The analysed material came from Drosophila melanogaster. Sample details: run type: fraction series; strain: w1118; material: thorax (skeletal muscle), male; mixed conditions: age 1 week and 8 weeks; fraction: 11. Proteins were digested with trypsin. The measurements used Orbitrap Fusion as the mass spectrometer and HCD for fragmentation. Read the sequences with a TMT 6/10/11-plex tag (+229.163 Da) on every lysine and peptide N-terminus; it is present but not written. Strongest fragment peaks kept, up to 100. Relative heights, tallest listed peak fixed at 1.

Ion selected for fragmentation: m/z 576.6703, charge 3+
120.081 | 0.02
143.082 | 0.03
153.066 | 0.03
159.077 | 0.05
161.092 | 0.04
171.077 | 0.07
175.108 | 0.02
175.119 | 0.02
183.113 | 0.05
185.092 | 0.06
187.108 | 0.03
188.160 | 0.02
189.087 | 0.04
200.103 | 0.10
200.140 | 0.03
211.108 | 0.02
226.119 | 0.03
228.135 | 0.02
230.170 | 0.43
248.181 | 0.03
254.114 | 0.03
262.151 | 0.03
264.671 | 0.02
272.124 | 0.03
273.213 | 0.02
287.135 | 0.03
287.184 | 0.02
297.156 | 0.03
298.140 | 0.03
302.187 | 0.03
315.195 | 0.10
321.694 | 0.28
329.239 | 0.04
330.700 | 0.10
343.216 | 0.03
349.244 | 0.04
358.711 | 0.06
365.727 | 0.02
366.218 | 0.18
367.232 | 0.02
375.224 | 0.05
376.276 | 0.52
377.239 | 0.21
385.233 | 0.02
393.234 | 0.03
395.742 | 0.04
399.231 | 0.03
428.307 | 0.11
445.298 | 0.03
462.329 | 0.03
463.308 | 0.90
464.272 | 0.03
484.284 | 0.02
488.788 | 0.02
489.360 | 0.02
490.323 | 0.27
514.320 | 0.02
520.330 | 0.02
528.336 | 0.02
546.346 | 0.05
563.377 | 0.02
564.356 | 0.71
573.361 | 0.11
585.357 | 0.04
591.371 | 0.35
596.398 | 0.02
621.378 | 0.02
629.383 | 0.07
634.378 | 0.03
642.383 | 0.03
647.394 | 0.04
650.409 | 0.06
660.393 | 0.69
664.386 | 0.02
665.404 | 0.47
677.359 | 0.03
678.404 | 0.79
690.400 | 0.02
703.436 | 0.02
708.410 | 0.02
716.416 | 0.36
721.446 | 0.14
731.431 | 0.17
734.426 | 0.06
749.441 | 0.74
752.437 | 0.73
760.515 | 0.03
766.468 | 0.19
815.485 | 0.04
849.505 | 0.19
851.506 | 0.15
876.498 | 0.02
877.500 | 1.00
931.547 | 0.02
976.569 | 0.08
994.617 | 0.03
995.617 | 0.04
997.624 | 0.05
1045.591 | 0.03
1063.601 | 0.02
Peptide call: FLTSAQVSTTSK [99%]
Mass error: +1.1 ppm
Bonds covered: 11 of 11
Protein match: AP-1 complex subunit gamma (AP-1gamma, Q7KVR8)
Residues: 562-573
Taxon: Drosophila melanogaster
Precursor neutral mass: 1726.989 Da
Order not fixed by the main ion series: none
Matched peaks: 376.276 y1; 463.308 y2; 564.356 y3; 665.404 y4; 752.437 y5; 851.506 y6; 377.239 b1; 490.323 b2; 591.371 b3; 678.404 b4; 749.441 b5; 877.500 b6; 976.569 b7; 1063.601 b8; 445.298 y2-H2O; 546.346 y3-H2O; 647.394 y4-H2O; 734.426 y5-H2O; 573.361 b3-H2O; 660.393 b4-H2O; 731.431 b5-H2O; 1045.591 b8-H2O; 349.244 a1; 462.329 a2; 563.377 a3; 650.409 a4; 721.446 a5; 849.505 a6; 159.077 internal SA; 161.092 internal TS-CO; 171.077 internal TS-H2O; 187.108 internal VS; 189.087 internal TS; 200.103 internal AQ; 200.140 internal QV-CO; 228.135 internal QV; 287.135 internal SAQ; 120.081 imm(F); 230.170 intact tag